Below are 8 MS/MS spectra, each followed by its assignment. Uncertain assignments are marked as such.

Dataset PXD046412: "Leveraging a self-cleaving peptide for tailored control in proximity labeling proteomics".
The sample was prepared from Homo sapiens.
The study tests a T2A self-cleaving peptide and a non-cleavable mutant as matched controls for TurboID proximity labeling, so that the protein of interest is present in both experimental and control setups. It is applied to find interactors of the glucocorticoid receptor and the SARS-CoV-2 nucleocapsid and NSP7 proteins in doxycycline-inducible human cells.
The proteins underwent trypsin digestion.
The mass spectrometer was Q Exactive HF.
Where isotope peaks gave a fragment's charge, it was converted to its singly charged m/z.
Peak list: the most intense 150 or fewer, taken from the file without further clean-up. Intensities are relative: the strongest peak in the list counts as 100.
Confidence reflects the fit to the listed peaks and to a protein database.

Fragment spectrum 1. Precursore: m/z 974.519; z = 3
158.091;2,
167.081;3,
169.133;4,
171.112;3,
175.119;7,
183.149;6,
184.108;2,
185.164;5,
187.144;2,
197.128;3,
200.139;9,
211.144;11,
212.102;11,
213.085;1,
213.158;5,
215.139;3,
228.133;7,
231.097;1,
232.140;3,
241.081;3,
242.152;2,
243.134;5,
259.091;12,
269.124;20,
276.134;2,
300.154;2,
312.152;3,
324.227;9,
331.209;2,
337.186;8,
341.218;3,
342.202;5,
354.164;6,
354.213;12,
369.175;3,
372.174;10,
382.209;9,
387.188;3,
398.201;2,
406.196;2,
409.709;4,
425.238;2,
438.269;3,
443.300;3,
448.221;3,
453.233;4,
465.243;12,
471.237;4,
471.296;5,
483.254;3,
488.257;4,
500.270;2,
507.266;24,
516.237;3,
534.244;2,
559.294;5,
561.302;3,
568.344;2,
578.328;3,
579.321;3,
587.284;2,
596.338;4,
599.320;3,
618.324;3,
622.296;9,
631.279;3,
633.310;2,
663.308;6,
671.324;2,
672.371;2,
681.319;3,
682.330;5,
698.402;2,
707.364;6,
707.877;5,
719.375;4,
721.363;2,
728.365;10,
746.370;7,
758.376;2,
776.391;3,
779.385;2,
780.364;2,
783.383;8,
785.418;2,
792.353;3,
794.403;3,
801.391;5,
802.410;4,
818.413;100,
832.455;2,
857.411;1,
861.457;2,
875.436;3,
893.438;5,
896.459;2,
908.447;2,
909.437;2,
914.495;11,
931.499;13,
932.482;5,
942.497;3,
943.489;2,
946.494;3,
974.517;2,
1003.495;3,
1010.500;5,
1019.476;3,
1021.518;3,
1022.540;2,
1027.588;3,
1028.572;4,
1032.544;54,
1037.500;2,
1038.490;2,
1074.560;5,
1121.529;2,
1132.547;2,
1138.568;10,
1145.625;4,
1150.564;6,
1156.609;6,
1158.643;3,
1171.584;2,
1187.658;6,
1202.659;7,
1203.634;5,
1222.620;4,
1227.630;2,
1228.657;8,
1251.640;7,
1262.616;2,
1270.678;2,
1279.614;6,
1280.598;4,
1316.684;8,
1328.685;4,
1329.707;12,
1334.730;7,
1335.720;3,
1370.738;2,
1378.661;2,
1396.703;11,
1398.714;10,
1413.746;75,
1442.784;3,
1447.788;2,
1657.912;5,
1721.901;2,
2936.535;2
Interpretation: VQLC[+71.0371]C[+71.0371]QRNIPLLFLQNITGFM[+15.9949]VGR (0.75)
Assigned peaks:
y1-NH3 158.091
y1 175.119
a2 200.139
b2 228.133
y2 232.140
y3 331.209
b3 341.218
y6 682.330
y7 783.383
y15++ 861.457
y8 896.459
parent+++ 974.517
y9 1010.500
y10-CH4SO 1074.560
y10-NH3 1121.529
y10 1138.568
y11 1251.640
b10-H2O 1279.614
b10-NH3 1280.598
y12 1398.714

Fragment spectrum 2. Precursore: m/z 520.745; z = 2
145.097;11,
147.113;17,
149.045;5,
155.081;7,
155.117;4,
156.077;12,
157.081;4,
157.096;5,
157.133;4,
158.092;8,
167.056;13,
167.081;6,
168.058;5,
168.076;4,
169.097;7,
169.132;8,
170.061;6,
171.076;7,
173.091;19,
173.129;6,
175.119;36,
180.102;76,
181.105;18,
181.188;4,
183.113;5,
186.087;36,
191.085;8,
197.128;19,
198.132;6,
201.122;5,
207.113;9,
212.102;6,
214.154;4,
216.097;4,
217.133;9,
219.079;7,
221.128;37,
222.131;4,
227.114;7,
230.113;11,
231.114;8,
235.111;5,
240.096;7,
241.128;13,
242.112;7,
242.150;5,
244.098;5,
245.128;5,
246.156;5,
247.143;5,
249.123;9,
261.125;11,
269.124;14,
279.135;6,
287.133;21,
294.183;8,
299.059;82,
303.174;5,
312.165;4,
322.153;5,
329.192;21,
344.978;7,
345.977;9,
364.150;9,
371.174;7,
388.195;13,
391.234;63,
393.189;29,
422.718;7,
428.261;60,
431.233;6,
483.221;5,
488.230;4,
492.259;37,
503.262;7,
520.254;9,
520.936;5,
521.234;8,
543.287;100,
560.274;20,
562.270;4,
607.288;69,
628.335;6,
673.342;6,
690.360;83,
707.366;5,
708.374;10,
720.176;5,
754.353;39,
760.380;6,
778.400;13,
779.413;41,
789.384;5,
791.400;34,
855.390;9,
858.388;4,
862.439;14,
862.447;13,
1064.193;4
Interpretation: GGATFDVAM(ox)R (0.99)
Elemental formula: C43H69N13O15S; Matched intensity: 37%
Assigned peaks:
a3 158.092
b3-H2O 168.076
y1 175.119
b3 186.087
internal-GAT-H2O 212.102
internal-GAT 230.113
b4-H2O 269.124
b4 287.133
y2 322.153
y3-CH4SO 329.192
internal-TFD 364.150
y3 393.189
y4-CH4SO 428.261
y4 492.259
y5-CH4SO 543.287
y5 607.288
y6 754.353
y7-CH4SO 791.400
y8-CH4SO 862.439

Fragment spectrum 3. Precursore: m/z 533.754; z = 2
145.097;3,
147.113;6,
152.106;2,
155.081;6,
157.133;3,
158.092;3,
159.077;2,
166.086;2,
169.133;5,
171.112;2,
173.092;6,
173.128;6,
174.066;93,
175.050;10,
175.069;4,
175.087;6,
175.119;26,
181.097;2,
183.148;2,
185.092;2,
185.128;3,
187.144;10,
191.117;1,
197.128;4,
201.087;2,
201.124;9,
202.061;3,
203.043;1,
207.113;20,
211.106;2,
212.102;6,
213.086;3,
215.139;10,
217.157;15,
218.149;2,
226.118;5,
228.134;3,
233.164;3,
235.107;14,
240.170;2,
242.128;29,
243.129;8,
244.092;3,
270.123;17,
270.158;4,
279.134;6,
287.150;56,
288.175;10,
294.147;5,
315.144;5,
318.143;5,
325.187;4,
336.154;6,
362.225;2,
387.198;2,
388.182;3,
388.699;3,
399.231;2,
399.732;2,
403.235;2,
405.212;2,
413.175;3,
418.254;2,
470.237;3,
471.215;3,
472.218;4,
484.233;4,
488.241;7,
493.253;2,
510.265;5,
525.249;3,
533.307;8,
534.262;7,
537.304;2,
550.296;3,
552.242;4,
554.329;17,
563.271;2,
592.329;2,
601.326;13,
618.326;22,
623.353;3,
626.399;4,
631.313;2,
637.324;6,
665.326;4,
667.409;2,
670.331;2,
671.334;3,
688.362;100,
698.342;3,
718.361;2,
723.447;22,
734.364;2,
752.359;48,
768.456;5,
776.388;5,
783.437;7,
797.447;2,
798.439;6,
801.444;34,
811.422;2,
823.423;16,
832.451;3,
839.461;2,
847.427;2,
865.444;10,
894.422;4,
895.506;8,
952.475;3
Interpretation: NSLDTELQF (0.50)
Assigned peaks:
y1 166.086
y2 294.147
b4-NH3 413.175
parent-NH3++ 525.249
y5 637.324
y6 752.359
y7-H2O 847.427
y7 865.444
y8 952.475

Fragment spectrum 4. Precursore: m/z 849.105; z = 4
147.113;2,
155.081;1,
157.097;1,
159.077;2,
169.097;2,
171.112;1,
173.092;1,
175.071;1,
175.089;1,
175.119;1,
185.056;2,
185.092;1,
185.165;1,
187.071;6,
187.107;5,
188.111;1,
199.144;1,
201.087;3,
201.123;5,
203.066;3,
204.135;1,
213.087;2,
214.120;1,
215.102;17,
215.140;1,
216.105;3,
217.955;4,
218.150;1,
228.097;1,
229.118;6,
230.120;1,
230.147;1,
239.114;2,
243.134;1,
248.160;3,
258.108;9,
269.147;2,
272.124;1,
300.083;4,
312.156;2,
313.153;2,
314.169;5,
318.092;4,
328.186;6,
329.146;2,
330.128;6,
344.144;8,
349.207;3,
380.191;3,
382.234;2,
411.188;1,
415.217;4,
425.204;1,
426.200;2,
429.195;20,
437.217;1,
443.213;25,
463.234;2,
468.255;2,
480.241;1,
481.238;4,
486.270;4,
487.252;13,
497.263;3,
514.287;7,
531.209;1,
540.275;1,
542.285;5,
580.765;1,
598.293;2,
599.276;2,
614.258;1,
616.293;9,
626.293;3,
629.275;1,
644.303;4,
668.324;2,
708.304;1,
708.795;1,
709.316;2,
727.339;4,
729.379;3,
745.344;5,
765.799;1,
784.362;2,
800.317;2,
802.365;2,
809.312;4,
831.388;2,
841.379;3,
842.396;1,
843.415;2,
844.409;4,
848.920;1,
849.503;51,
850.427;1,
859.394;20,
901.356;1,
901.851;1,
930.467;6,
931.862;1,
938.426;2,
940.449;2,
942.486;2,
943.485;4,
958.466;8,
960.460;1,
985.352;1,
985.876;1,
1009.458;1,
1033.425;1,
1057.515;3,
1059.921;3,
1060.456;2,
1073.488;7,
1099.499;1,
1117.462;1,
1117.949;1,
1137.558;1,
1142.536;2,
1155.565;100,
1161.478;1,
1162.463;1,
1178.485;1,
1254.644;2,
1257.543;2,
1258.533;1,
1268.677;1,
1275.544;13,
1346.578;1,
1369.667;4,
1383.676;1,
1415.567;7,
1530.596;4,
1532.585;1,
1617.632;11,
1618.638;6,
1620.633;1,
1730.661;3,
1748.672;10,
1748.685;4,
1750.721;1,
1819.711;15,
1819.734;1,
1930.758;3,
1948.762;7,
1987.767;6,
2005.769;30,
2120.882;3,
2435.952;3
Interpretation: IEHTYTGGVDSDLGEAMSDCDPD(-h2o)GPLM(ox)CHTTK (0.65); or IEHTYTGGVDSDLGEAMSDCD(-h2o)PDGPLM(ox)CHTTK (0.05)
The fragments leave the site open.
Assigned peaks (best match):
y1 147.113
internal-GGV 214.120
a2 215.140
y2-H2O 230.147
b2 243.134
y2 248.160
internal-GEA 258.108
internal-GVD 272.124
internal-DSD-H2O 300.083
internal-DSD 318.092
internal-GGVD 329.146
y3 349.207
b3 380.191
y7++ 425.204
b4-H2O 463.234
y4-H2O 468.255
b4 481.238
y4 486.270
b11++ 580.765
y11++ 599.276
b5-H2O 626.293
b12-H2O++ 629.275
b5 644.303
y13++ 708.304
b6-H2O 727.339
b6 745.344
y14++ 765.799
b7-H2O 784.362
y15-H2O++ 800.317
b7 802.365
y15++ 809.312
y7-H2O 831.388
b8-H2O 841.379
b8 859.394
y17-H2O++ 901.356
y17-NH3++ 901.851
a9 930.467
b9-H2O 940.449
b9 958.466
y20++ 1059.921
b10 1073.488
y21++ 1117.462
b12-H2O 1257.543
b12 1275.544
y13 1415.567
y14 1530.596
y15 1617.632
y15 isotope 1618.638
y16-H2O 1730.661
y16 1748.672
y17 1819.711
y18-H2O 1930.758
y18 1948.762
y19-H2O 1987.767
y19 2005.769
y23 2435.952

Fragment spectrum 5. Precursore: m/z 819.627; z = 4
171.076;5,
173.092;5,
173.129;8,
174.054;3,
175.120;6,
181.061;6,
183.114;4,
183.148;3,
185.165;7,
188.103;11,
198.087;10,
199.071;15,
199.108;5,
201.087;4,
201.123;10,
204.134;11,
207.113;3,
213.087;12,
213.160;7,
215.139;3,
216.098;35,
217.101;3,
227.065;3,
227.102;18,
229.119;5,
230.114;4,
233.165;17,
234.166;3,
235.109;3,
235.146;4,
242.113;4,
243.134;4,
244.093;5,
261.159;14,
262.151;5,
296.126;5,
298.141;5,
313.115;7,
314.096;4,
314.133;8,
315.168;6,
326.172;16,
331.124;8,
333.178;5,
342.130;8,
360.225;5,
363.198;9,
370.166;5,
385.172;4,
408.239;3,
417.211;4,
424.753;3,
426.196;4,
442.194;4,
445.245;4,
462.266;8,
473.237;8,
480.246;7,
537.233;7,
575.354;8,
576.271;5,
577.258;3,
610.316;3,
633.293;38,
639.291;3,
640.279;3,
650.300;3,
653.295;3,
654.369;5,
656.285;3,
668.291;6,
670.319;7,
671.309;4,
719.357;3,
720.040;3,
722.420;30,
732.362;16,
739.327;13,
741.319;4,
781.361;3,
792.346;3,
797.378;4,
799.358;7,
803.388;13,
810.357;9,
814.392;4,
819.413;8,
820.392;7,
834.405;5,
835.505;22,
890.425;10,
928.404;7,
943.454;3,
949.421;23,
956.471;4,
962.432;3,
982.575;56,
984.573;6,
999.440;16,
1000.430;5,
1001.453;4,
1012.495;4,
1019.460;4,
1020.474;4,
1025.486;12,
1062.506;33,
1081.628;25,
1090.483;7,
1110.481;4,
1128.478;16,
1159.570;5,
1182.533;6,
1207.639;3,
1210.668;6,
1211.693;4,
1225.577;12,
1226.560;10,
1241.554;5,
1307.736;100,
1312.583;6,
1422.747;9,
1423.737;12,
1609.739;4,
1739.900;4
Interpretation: KSDLFQDDLYPDTAGPEAALEAEEW(kyn)FEGK (0.90)
Elemental formula: C146H211N33O53; Matched intensity: 18%
Assigned peaks:
b2-NH3 199.108
y2 204.134
b3-NH3 314.133
y3-H2O 315.168
y3 333.178
y4 480.246
y5-NH3 653.295
y5 670.319
y6-H2O 781.361
y6 799.358
b7 834.405
y7 928.404
b8 949.421
y8 999.440
b9 1062.506
y9-H2O 1110.481
y9 1128.478
b10 1225.577
y10 1241.554
y11 1312.583
b14 1609.739

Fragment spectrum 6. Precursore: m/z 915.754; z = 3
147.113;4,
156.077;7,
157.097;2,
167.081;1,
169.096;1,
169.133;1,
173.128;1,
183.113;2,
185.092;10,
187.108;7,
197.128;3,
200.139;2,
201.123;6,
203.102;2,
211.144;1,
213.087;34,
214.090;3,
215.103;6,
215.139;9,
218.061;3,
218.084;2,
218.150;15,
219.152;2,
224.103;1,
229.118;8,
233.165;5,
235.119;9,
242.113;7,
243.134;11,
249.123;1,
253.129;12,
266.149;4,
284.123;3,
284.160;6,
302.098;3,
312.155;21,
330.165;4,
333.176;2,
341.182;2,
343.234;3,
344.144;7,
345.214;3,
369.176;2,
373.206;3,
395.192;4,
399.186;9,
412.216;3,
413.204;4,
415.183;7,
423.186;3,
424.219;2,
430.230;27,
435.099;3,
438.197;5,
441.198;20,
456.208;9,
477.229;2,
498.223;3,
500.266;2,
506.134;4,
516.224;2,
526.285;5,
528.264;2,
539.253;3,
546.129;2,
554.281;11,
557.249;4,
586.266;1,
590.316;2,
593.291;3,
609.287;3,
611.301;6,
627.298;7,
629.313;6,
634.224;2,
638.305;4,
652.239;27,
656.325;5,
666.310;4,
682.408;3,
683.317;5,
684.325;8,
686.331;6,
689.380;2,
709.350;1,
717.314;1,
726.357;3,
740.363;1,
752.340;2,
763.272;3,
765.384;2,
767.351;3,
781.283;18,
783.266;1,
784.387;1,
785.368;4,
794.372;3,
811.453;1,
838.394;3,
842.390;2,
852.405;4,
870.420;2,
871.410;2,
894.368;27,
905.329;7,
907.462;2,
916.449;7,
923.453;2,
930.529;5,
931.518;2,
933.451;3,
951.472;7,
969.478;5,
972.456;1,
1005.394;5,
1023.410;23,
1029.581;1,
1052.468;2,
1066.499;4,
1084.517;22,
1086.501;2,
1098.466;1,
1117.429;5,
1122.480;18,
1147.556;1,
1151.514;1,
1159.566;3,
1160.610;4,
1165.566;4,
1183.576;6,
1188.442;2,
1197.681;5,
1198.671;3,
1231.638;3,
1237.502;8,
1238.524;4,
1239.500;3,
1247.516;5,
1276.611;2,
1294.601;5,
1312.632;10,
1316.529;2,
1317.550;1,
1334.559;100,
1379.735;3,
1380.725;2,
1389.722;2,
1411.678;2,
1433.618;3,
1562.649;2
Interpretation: LEGDLTGPSVDVEVPDVELEC[+119.0041]PDAK (0.40)
Assigned peaks:
y1 147.113
internal-PS-CO 157.097
internal-PS-H2O 167.081
internal-SV-H2O 169.096
internal-VP-CO 169.133
internal-PS 185.092
internal-SV 187.108
internal-VP 197.128
y2-H2O 200.139
y2-NH3 201.123
internal-PD 213.087
internal-PD isotope 214.090
internal-VD 215.103
a2 215.139
y2 218.150
y2 isotope 219.152
internal-GPS-H2O 224.103
internal-DL 229.118
internal-GPS 242.113
b2 243.134
internal-PSV-H2O 266.149
internal-PDA 284.123
internal-PSV 284.160
internal-EGD 302.098
internal-VPD 312.155
internal-DLT 330.165
y3 333.176
internal-GPSV 341.182
internal-DVE 344.144
internal-PSVD 399.186
y4-H2O 412.216
y4-NH3 413.204
b4 415.183
y4 430.230
internal-C[+119.0041]PD 435.099
internal-EVPD 441.198
a5 500.266
internal-C[+119.0041]PDA 506.134
b5 528.264
internal-PDVEL 554.281
b6-H2O 611.301
internal-PSVDVE 627.298
b6 629.313
y5-H2O 634.224
y5 652.239
b7 686.331
y12++ 717.314
y6-H2O 763.272
b8-H2O 765.384
y6 781.283
b9-H2O 852.405
b9 870.420
y7 894.368
b10-H2O 951.472
b10 969.478
y8-H2O 1005.394
y8 1023.410
b11-H2O 1066.499
b11 1084.517
y9 1122.480
b12-H2O 1165.566
b12 1183.576
y10 1237.502
b13-H2O 1294.601
b13 1312.632
y11-H2O 1316.529
y11-NH3 1317.550
y11 1334.559
b14 1411.678
y12 1433.618
y13 1562.649

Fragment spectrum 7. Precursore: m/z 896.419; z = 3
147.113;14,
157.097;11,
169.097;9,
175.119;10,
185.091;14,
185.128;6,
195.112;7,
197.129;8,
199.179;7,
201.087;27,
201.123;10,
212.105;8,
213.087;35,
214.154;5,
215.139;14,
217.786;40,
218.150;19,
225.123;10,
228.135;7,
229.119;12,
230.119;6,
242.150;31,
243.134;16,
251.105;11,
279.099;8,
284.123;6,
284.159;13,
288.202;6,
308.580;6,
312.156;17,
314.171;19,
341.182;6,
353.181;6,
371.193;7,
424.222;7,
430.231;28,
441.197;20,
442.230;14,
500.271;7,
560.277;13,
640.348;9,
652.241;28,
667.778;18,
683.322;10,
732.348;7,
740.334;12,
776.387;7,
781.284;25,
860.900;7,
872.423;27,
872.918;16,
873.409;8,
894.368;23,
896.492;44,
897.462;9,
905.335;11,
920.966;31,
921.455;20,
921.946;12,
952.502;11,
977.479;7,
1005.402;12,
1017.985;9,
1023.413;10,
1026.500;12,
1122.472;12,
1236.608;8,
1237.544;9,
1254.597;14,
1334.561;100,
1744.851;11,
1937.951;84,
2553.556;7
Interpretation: LEGDLTGPSVGVEVPDVELEC[+119.0041]PDAK (0.40)
Assigned peaks:
y1 147.113
y2-NH3 201.123
a2 215.139
y2 218.150
b2-H2O 225.123
b2 243.134
internal-PDA 284.123
internal-PSV 284.159
internal-VPD 312.156
internal-GPSV 341.182
y4 430.231
internal-EVPD 441.197
y5 652.241
y11++ 667.778
internal-PDVELE 683.322
y6 781.284
y7 894.368
y8-H2O 1005.402
y8 1023.413
b11 1026.500
y9 1122.472
b13-H2O 1236.608
y11 1334.561

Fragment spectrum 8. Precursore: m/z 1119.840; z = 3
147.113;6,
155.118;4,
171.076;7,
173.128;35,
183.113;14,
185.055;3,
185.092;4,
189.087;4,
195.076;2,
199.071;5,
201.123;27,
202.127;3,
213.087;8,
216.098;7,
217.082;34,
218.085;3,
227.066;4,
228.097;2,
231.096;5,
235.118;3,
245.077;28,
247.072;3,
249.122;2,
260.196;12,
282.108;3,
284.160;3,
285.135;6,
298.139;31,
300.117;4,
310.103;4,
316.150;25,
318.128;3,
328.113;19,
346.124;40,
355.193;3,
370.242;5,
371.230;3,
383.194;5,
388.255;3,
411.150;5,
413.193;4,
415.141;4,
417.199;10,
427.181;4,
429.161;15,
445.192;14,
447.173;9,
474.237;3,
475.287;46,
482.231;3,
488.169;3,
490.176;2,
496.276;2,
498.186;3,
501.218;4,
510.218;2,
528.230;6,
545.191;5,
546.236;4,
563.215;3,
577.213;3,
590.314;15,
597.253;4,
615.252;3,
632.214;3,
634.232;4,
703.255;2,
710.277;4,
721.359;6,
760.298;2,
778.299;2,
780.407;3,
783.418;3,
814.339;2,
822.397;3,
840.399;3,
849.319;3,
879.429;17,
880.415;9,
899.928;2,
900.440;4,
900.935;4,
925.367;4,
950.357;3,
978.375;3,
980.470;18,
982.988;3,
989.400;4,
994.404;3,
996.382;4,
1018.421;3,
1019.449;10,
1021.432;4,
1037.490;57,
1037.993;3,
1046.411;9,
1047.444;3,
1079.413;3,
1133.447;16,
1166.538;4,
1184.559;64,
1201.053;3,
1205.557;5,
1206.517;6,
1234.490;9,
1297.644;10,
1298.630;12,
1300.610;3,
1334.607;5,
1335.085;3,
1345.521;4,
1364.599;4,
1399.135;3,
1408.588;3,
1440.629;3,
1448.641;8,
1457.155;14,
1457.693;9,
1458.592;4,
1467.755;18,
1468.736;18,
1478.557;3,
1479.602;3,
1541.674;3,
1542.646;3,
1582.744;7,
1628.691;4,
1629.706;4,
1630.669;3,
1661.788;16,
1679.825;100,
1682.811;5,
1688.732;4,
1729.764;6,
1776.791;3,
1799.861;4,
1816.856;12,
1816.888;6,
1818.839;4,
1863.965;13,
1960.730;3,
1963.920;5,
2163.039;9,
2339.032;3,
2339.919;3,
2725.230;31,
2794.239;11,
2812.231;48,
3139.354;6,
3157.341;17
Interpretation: VTDETSGCS(-h2o)LTCAQFH(ox)PDGLIFGTGTMDSQIK (0.40)
Assigned peaks:
y1 147.113
internal-TS-H2O 171.076
a2 173.128
b2-H2O 183.113
internal-PD-CO 185.092
internal-TS 189.087
internal-TD-H2O 199.071
b2 201.123
b2 isotope 202.127
internal-PD 213.087
internal-SQ 216.098
internal-TD 217.082
internal-TD isotope 218.085
internal-DE-H2O 227.066
internal-ET 231.096
internal-DE 245.077
internal-MD 247.072
y2 260.196
internal-S(-h2o)LT 284.160
b3-H2O 298.139
internal-ETS-H2O 300.117
b3 316.150
internal-ETS 318.128
internal-TDE-H2O 328.113
internal-TDE 346.124
y3-H2O 370.242
y3-NH3 371.230
internal-PDGL 383.194
y3 388.255
a4 417.199
b4-H2O 427.181
b4 445.192
internal-TDET 447.173
y4 475.287
y9-NH3++ 482.231
internal-PDGLI 496.276
b5-H2O 528.230
b5 546.236
y5 590.314
y6 721.359
y7 822.397
y8 879.429
y9 980.470
y10 1037.490
y11-H2O 1166.538
y11 1184.559
y12 1297.644
y25++ 1334.607
y28-NH3++ 1448.641
y28++ 1457.155
y14 1467.755
y16 1679.825
y26 2725.230
y27-H2O 2794.239
y30-H2O 3139.354